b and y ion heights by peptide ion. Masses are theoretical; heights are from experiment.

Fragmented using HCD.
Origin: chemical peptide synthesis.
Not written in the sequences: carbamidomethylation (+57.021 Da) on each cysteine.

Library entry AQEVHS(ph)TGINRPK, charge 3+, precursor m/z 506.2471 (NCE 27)
147.113 | 4 "y(1)"
200.103 | 81 "b(2)"
244.166 | 10 "y(2)"
257.658 | 3 "y(4)²⁺"
314.200 | 4 "y(5)²⁺"
329.146 | 19 "b(3)"
342.711 | 4 "y(6)²⁺"
393.235 | 9 "y(7)²⁺"
400.267 | 6 "y(3)"
428.214 | 5 "b(4)"
476.734 | 6 "y(8)²⁺"
514.310 | 38 "y(4)"
545.264 | 25 "y(9)²⁺"
565.273 | 5 "b(5)"
594.798 | 31 "y(10)²⁺"
627.394 | 10 "y(5)"
637.288 | 6 "b(11)²⁺"
659.319 | 100 "y(11)²⁺"
684.415 | 13 "y(6)"
723.348 | 8 "y(12)²⁺"
785.463 | 8 "y(7)"
890.340 | 7 "b(8)"
952.461 | 7 "y(8)"

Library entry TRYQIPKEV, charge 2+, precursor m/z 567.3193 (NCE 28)
247.129 | 4 "y(2)"
331.685 | 2 "b(5)²⁺"
375.224 | 4 "y(3)"
380.211 | 6 "b(6)²⁺"
444.259 | 4 "b(7)²⁺"
472.277 | 33 "y(4)"
508.780 | 63 "b(8)²⁺"
549.278 | 13 "b(4)"
585.361 | 4 "y(5)"
662.362 | 100 "b(5)"
759.415 | 3 "b(6)"
887.510 | 27 "b(7)"

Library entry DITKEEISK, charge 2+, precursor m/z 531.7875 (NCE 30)
147.113 | 19 "y(1)"
229.118 | 33 "b(2)"
234.145 | 34 "y(2)"
330.166 | 8 "b(3)"
347.229 | 10 "y(3)"
367.208 | 7 "y(6)²⁺"
417.732 | 65 "y(7)²⁺"
458.261 | 4 "b(4)"
474.274 | 20 "y(8)²⁺"
476.271 | 9 "y(4)"
587.304 | 13 "b(5)"
605.314 | 36 "y(5)"
716.346 | 19 "b(6)"
733.409 | 36 "y(6)"
829.430 | 9 "b(7)"
834.457 | 100 "y(7)"
916.462 | 4 "b(8)"

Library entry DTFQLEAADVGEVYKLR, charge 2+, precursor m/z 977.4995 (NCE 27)
492.209 | 67 "b(4)"
579.361 | 33 "y(4)"
605.293 | 50 "b(5)"
731.899 | 33 "y(13)²⁺"
734.336 | 33 "b(6)"
795.928 | 33 "y(14)²⁺"
805.373 | 33 "b(7)"
864.494 | 83 "y(7)"
869.462 | 33 "y(15)²⁺"
876.410 | 33 "b(8)"
919.986 | 33 "y(16)²⁺"
963.562 | 83 "y(8)"
991.437 | 17 "b(9)"
1078.589 | 83 "y(9)"
1149.626 | 83 "y(10)"
1220.663 | 100 "y(11)"
1349.706 | 100 "y(12)"
1462.790 | 33 "y(13)"

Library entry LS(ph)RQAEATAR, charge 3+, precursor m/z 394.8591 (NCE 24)
174.106 | 5 "y(3)²⁺"
175.119 | 18 "y(1)"
209.624 | 3 "y(4)²⁺"
246.156 | 15 "y(2)"
283.128 | 10 "b(4)²⁺"
318.647 | 5 "b(5)²⁺"
347.204 | 52 "y(3)"
383.168 | 5 "b(6)²⁺"
418.241 | 100 "y(4)"
451.744 | 10 "y(8)²⁺"
535.243 | 18 "y(9)²⁺"
547.283 | 37 "y(5)"
565.249 | 6 "b(4)"
618.321 | 8 "y(6)"
636.286 | 5 "b(5)"
746.379 | 4 "y(7)"

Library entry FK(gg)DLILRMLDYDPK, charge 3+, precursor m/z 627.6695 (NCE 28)
147.113 | 4 "y(1)"
244.166 | 100 "y(2)"
390.214 | 7 "b(2)"
500.801 | 2 "b(7)²⁺"
505.241 | 4 "b(3)"
522.256 | 5 "y(4)"
566.321 | 3 "b(8)²⁺"
618.325 | 3 "b(4)"
622.863 | 8 "b(9)²⁺"
632.342 | 1 "y(10)²⁺"
680.376 | 16 "b(10)²⁺"
688.884 | 3 "y(11)²⁺"
731.409 | 5 "b(5)"
746.397 | 15 "y(12)²⁺"
761.908 | 4 "b(11)²⁺"
819.421 | 71 "b(12)²⁺"
844.493 | 3 "b(6)"
867.466 | 3 "y(13)²⁺"
867.948 | 4 "b(13)²⁺"
1000.594 | 2 "b(7)"
1131.634 | 1 "b(8)"

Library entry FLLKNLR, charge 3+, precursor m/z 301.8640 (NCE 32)
175.119 | 56 "y(1)"
261.160 | 4 "b(2)"
265.674 | 9 "y(4)²⁺"
288.203 | 19 "y(2)"
322.216 | 4 "y(5)²⁺"
402.246 | 75 "y(3)"
530.341 | 100 "y(4)"
643.425 | 34 "y(5)"

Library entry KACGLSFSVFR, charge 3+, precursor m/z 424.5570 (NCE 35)
175.119 | 51 "y(1)"
200.139 | 3 "b(2)"
309.157 | 4 "b(6)²⁺"
322.187 | 43 "y(2)"
360.170 | 3 "b(3)"
417.191 | 20 "b(4)"
421.256 | 32 "y(3)"
508.288 | 100 "y(4)"
530.276 | 16 "b(5)"
617.308 | 19 "b(6)"
655.356 | 21 "y(5)"
742.388 | 13 "y(6)"
764.376 | 2 "b(7)"

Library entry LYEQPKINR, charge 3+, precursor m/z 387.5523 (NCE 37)
175.119 | 75 "y(1)"
265.674 | 2 "y(4)²⁺"
289.162 | 12 "y(2)"
314.200 | 14 "y(5)²⁺"
402.246 | 26 "y(3)"
530.341 | 22 "y(4)"
627.394 | 100 "y(5)"
755.452 | 10 "y(6)"
884.495 | 5 "y(7)"

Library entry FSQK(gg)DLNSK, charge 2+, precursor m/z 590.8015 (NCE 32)
147.113 | 23 "y(1)"
234.145 | 46 "y(2)"
235.108 | 27 "b(2)"
348.188 | 38 "y(3)"
461.272 | 46 "y(4)"
473.751 | 15 "y(7)²⁺"
517.267 | 50 "y(8)²⁺"
576.299 | 79 "y(5)"
605.304 | 10 "b(4)"
818.437 | 100 "y(6)"
946.495 | 38 "y(7)"
1033.527 | 48 "y(8)"

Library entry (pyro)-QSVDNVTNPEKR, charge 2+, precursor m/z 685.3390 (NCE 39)
175.119 | 42 "y(1)"
199.071 | 3 "b(2)"
298.140 | 17 "b(3)"
303.214 | 51 "y(2)"
372.704 | 2 "y(6)²⁺"
413.167 | 31 "b(4)"
422.238 | 3 "y(7)²⁺"
432.257 | 3 "y(3)"
479.259 | 3 "y(8)²⁺"
527.210 | 16 "b(5)"
529.309 | 69 "y(4)"
536.773 | 2 "y(9)²⁺"
643.352 | 33 "y(5)"
744.400 | 100 "y(6)"
843.468 | 23 "y(7)"
957.511 | 14 "y(8)"
1072.538 | 10 "y(9)"